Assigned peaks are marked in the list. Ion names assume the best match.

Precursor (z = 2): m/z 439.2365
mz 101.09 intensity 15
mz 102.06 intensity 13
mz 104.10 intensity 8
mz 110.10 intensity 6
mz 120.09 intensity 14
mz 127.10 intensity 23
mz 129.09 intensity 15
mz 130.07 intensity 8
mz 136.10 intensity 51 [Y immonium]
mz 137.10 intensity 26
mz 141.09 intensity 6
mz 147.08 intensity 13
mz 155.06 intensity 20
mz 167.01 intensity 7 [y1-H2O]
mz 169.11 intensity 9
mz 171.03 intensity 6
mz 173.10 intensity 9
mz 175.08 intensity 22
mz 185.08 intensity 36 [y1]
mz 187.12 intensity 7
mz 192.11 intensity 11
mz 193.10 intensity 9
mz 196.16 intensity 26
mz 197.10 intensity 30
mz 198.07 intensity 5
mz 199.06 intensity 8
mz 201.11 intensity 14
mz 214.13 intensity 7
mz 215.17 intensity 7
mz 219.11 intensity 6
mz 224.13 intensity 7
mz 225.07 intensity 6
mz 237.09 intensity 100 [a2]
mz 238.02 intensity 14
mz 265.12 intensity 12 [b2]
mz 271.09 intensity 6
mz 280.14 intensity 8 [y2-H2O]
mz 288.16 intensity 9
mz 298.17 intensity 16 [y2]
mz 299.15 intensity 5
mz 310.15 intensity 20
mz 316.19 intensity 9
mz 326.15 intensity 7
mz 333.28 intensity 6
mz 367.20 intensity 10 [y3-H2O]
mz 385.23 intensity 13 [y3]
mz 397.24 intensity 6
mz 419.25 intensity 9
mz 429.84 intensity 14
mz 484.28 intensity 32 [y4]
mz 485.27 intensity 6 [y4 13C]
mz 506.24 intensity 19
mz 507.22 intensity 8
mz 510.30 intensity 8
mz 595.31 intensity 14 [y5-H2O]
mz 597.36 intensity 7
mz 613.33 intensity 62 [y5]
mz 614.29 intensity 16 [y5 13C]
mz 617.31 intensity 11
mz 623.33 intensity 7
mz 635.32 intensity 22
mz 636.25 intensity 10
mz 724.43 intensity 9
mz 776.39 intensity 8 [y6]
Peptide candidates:
  TYEVSLR(+10) (confident, 99%)
Chemical formula: C32[13C]6H62N6[15N]4O13 | Calculated mass: 876.4581 Da | Precursor error: +0.5 ppm | Explained intensity: 41% | Cleavages seen: 6 of 6 | Protein match: DNA damage-binding protein 1 (DDB1, Q16531) | Organism: Homo sapiens | Residues the ladder does not order: none

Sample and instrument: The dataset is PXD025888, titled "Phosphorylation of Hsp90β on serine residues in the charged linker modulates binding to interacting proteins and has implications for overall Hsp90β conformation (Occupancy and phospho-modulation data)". The sample originates from Homo sapiens. MS instrument: Orbitrap Fusion. MS2 resolution: low (0.5 m/z tolerance).